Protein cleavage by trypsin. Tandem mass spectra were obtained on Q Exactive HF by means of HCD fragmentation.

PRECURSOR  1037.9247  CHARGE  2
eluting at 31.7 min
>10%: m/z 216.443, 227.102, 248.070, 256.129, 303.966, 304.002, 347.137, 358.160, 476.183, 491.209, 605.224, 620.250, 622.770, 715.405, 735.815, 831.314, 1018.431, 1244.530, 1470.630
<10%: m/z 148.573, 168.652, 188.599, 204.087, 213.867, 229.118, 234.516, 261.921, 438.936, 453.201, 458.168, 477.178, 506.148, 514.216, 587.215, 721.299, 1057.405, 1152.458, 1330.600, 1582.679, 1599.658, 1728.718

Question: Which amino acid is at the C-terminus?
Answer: K, that is, lysine.

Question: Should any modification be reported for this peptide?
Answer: Yes, the peptide carries carbamidomethylation on C2.

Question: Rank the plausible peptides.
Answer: SC[+57.0215]VEEPEPEPEATEGDGDK
ID confidence: near certain, 99%
Next best: -

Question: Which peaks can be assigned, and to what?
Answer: 227.10 [internal-EP], 229.12 [internal-VE], 248.07 [b2], 347.14 [b3], 358.16 [internal-VEE], 453.20 [internal-EPEP], 458.17 [b4-H2O], 476.18 [b4], 491.21 [y5], 587.22 [b5-H2O], 605.22 [b5], 620.25 [y6], 622.77 [y12^2], 721.30 [y7], 735.82 [y14^2], 831.31 [b7], 1018.43 [y10], 1057.41 [b9], 1244.53 [y12], 1470.63 [y14], 1599.66 [y15], 1728.72 [y16]

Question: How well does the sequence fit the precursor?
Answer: Computed m/z 1037.9233, giving +1.3 ppm error.

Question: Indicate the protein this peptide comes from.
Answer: Hepatoma-derived growth factor (HDGF, Q9XSK7), residues 107 to 125.

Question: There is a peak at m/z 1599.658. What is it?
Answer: m/z: 1599.658 | Ion: y15 | Description: the last 15 residues (EPEPEPEATEGDGDK), charge 1+

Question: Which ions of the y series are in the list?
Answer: y5, y6, y7, y10, y12, y14, y15 and y16.